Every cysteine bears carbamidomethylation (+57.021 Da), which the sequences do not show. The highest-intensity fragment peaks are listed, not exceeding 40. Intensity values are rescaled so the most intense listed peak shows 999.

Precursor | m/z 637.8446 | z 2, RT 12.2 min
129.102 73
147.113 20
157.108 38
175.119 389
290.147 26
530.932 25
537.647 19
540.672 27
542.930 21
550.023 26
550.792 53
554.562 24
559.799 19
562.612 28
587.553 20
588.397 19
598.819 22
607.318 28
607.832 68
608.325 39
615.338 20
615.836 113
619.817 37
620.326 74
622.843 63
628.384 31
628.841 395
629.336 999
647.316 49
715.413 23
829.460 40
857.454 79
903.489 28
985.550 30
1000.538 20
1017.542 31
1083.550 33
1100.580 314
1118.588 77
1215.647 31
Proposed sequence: RTNSTSPLKDR - 99%
PTMs: none
Formula: C51H91N19O19
Calculated monoisotopic mass: 1273.6739 Da
Error: +0.6 ppm
Explained intensity: 76%
Bond coverage: 8 of 10
Protein: HNH nuclease domain-containing protein (KIW84_041654, A0A9D5ALM9)
Location: 21-31
Organism: Pisum sativum
Precursor neutral mass: 1273.675 Da
Assignments: y1-H2O+ 157.108, y1+ 175.119, y2+ 290.147, b10++ 550.792, y10++ 559.799, y5+ 628.384, p-H2O++ 628.841, p-NH3++ 629.336, b6+ 647.316, y6+ 715.413, a8+ 829.460, b8+ 857.454, y8+ 903.489, b9+ 985.550, y9+ 1017.542, b10-NH3+ 1083.550, b10+ 1100.580, y10+ 1118.588

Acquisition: Biological source: Lathyrus oleraceus. Experimental condition: material: chloroplast membrane fraction; extract: sucrose gradient membrane fraction, in-gel tryptic digest. Digested with trypsin. MS used: Orbitrap Eclipse.